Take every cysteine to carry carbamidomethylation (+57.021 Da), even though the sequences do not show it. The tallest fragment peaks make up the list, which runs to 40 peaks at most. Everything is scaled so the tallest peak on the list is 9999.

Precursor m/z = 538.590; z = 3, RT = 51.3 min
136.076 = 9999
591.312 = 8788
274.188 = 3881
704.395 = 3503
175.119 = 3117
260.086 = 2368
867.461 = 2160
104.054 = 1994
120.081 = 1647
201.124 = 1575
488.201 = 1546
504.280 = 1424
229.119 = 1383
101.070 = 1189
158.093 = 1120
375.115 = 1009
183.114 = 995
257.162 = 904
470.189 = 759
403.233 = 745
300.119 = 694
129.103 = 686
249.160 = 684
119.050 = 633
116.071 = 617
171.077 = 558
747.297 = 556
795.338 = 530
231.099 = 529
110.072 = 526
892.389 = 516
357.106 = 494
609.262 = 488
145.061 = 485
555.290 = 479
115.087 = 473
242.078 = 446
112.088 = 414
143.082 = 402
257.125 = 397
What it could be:
#1 LDSGDMQYLSTEVR - 0.99
Modified residues: none | Chemical formula: C67H108N18O26S | Theoretical neutral mass: 1612.7403 Da | Intensity explained: 80% | Cleavages seen: 9 of 13 | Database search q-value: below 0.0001 | From protein: Nicotinate phosphoribosyltransferase (HMPREF9195_00319, A0AA87TFJ3) | Protein positions: 257-270 | Order not shown by the fragments: L1-D2, S3-D5, M6-Q7
Labelled peaks: 175.119 = y1; 274.188 = y2; 403.233 = y3; 504.280 = y4; 591.312 = y5; 704.395 = y6; 867.461 = y7; 229.119 = b2; 488.201 = b5; 747.297 = b7; 158.093 = y1-NH3; 257.162 = y2-NH3; 470.189 = b5-H2O; 201.124 = a2; 145.061 = internal SG; 231.099 = internal TE; 242.078 = internal DSG-H2O; 260.086 = internal DSG; 375.115 = internal DSGD; 104.054 = Imm-M; 112.088 = Imm-R-NH3; 136.076 = Imm-Y

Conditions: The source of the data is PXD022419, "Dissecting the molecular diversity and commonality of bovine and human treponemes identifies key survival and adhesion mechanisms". Sample details: material: cell pellet. Cleaved with trypsin. Data acquired on Q Exactive.